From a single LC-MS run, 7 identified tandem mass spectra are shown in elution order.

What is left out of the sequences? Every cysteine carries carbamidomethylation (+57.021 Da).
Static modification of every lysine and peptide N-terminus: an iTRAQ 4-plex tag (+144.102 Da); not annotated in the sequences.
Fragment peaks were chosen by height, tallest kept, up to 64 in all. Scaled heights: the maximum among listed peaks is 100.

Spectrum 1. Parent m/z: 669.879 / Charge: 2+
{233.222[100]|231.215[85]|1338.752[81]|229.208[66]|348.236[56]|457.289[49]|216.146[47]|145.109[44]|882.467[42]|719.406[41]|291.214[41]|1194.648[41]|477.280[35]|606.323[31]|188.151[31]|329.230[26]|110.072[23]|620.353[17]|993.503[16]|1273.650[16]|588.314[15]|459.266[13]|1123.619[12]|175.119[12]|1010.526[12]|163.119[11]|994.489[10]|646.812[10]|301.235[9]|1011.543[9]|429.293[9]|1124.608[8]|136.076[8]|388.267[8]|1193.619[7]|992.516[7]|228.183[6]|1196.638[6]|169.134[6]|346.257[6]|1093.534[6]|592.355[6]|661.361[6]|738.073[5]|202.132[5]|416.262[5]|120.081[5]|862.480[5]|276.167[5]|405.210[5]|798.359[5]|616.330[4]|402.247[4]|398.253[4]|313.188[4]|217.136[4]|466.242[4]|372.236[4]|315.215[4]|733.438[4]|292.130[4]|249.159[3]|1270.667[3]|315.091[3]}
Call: AIQYLEEGK - 0.99
Modified residues: only the fixed ones | Share of listed intensity explained: 57% | Protein's organism: Neisseria gonorrhoeae | Precursor neutral mass: 1337.743 Da | Stretches of unproven order: none
What each peak is:
136.076 imm. Y
145.109 whole tag
188.151 a1+
216.146 b1+
291.214 y1+
292.130 int QY
301.235 a2+
329.230 b2+
348.236 y2+
405.210 int IQY
429.293 a3+
457.289 b3+
459.266 y3-H2O+
477.280 y3+
588.314 y4-H2O+
592.355 a4+
606.323 y4+
620.353 b4+
661.361 precursor-NH3++
719.406 y5+
733.438 b5+
862.480 b6+
882.467 y6+
992.516 y7-H2O+
993.503 y7-NH3+
1010.526 y7+
1123.619 y8+
1338.752 precursor+

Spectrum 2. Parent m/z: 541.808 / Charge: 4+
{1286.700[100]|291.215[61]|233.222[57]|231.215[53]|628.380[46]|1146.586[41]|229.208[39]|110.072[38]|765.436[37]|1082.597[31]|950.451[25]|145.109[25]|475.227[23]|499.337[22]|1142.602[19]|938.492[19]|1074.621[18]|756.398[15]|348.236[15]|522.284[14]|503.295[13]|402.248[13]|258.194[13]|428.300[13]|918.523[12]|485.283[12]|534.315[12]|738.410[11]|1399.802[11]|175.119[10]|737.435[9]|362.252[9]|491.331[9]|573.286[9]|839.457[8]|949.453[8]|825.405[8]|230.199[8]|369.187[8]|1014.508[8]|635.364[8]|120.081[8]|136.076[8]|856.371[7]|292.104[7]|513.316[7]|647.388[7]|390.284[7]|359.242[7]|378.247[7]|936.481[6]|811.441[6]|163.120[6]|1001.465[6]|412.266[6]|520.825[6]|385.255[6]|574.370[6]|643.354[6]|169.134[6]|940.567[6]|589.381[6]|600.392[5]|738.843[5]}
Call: IIGAEHIPDRPSVICAK - 0.99
Modified residues: only the fixed ones | Share of listed intensity explained: 42% | Precursor neutral mass: 2163.203 Da | Stretches of unproven order: I2-G3, P8-D9, P11-V13
What each peak is:
110.072 imm. H
145.109 whole tag
230.199 a1+
258.194 b1+
291.215 y1+
362.252 y2+
369.187 int PDR
428.300 b3+
499.337 b4+
522.284 y3+
628.380 b5+
635.364 y4+
765.436 b6+
918.523 y7+
1074.621 y8+
1286.700 y10+
1399.802 y11+

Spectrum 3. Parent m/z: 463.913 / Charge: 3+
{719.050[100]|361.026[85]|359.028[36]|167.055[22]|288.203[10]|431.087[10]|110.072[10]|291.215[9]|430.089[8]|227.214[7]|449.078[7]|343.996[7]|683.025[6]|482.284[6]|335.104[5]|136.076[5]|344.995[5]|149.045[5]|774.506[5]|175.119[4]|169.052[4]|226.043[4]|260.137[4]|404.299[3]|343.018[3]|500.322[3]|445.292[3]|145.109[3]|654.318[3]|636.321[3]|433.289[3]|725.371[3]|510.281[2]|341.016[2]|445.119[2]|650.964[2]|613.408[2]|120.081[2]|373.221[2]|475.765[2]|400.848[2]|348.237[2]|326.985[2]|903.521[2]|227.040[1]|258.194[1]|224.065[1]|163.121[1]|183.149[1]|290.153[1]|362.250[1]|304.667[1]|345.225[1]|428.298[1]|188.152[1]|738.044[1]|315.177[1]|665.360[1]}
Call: DLHSGAYVDIR - 0.90
Modified residues: only the fixed ones | Share of listed intensity explained: 13% | Precursor neutral mass: 1388.717 Da | Stretches of unproven order: S4-A6, Y7-D9
What each peak is:
110.072 imm. H
136.076 imm. Y
145.109 whole tag
175.119 y1+
260.137 b1+
288.203 y2+
290.153 b4-H2O++
345.225 a2+
373.221 b2+
482.284 a3+
510.281 b3+
636.321 b5-H2O+
665.360 y5+
725.371 b6+

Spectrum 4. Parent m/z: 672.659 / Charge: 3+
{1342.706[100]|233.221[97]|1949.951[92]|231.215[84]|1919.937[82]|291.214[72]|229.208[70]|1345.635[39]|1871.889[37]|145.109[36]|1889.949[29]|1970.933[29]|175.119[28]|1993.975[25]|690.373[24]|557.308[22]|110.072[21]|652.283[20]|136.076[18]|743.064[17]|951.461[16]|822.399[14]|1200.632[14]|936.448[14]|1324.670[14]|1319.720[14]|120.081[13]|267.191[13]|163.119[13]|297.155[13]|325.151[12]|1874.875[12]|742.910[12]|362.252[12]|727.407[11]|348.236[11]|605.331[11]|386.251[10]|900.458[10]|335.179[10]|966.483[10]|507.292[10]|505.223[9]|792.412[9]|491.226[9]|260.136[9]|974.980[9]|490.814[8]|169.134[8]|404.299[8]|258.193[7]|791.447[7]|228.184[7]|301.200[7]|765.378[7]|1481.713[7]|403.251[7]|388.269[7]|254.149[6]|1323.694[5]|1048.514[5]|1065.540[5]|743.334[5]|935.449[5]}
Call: DM(+15.99)NFIGLGGCGGGLSEK - 0.85
Modified residues: oxidation on M2 | Share of listed intensity explained: 12% | Protein's organism: Neisseria gonorrhoeae | Precursor neutral mass: 2014.955 Da | Stretches of unproven order: M2-L7, G8-C10, G11-L14, S15-E16
What each peak is:
120.081 imm. F
145.109 whole tag
254.149 y3++
260.136 b1+
291.214 y1+
507.292 y3+
791.447 y7+
951.461 b7+

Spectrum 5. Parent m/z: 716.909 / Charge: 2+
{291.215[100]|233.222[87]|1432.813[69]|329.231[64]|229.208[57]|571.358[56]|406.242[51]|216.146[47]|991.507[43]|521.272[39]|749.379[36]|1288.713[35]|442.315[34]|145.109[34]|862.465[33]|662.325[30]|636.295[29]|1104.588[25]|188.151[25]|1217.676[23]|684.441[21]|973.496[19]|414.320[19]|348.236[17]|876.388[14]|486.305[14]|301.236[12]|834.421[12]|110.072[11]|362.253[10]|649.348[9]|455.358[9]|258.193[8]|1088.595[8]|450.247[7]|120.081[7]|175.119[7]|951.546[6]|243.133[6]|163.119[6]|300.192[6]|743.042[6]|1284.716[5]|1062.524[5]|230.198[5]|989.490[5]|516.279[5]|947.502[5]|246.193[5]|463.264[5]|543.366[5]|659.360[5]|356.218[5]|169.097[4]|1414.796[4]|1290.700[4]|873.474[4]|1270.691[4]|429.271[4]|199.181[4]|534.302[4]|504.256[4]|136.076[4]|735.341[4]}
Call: LIDLGGWADGK - 0.90
Modified residues: only the fixed ones | Share of listed intensity explained: 22% | Protein's organism: Neisseria gonorrhoeae | Precursor neutral mass: 1431.803 Da | Stretches of unproven order: G5-W7
What each peak is:
145.109 whole tag
230.198 a1+
258.193 b1+
291.215 y1+
348.236 y2+
463.264 y3+
486.305 b3+
534.302 y4+
834.421 y7+
947.502 y8+
1062.524 y9+
1432.813 precursor+

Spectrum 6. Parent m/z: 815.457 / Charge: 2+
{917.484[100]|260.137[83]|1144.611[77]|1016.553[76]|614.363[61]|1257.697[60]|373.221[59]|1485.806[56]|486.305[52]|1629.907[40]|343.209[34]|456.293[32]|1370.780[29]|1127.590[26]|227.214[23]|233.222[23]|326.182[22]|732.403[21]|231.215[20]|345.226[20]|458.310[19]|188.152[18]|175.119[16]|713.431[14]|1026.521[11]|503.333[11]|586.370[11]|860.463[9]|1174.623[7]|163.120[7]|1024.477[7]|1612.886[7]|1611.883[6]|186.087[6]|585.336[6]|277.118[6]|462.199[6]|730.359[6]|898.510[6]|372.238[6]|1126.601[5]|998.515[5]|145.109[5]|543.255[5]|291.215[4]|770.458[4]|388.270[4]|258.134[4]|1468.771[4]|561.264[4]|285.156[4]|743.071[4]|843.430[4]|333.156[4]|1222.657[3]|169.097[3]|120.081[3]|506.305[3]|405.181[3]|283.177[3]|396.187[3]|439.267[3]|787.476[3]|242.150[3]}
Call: DILQVGQFEIPAR - 0.99
Modified residues: only the fixed ones | Share of listed intensity explained: 79% | Precursor neutral mass: 1628.899 Da | Stretches of unproven order: P11-A12
What each peak is:
120.081 imm. F
145.109 whole tag
169.097 int PA
175.119 y1+
186.087 int GQ
242.150 int LQ
260.137 b1+
277.118 int FE
285.156 int QVG
326.182 y3-NH3+
333.156 int GQF
343.209 y3+
345.226 a2+
373.221 b2+
439.267 y4-NH3+
456.293 y4+
458.310 a3+
462.199 int GQFE
486.305 b3+
585.336 y5+
586.370 a4+
614.363 b4+
713.431 b5+
732.403 y6+
770.458 b6+
843.430 y7-NH3+
860.463 y7+
898.510 b7+
917.484 y8+
1016.553 y9+
1126.601 y10-H2O+
1127.590 y10-NH3+
1144.611 y10+
1174.623 b9+
1257.697 y11+
1370.780 y12+
1629.907 precursor+

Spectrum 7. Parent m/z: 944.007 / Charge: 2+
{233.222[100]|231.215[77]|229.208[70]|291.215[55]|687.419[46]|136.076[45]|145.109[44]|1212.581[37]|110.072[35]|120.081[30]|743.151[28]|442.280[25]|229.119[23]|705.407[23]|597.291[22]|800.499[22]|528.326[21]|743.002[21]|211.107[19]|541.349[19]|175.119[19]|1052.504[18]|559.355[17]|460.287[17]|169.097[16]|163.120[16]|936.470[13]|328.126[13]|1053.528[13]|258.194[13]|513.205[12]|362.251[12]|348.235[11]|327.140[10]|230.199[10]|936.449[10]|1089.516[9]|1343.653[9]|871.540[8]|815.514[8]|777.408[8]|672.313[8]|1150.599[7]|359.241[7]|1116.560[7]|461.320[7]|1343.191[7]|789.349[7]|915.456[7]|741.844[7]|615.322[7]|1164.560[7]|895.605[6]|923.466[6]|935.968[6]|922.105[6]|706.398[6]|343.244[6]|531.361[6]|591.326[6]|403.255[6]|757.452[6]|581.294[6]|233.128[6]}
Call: ITTVQLAIDYINAHNG - 0.99
Modified residues: only the fixed ones | Share of listed intensity explained: 28% | Protein's organism: Neisseria gonorrhoeae | Precursor neutral mass: 1885.999 Da | Stretches of unproven order: I8-A13, H14-G16
What each peak is:
110.072 imm. H
136.076 imm. Y
145.109 whole tag
230.199 a1+
258.194 b1+
327.140 y3+
359.241 b2+
442.280 b3-H2O+
460.287 b3+
531.361 a4+
541.349 b4-H2O+
559.355 b4+
687.419 b5+
800.499 b6+
871.540 b7+

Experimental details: Source species: Neisseria gonorrhoeae. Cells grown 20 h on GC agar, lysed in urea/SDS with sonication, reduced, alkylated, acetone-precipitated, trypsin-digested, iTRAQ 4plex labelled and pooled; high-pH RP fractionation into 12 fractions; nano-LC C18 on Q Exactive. Protein digestion was performed with trypsin. Note that the instrument was Q Exactive.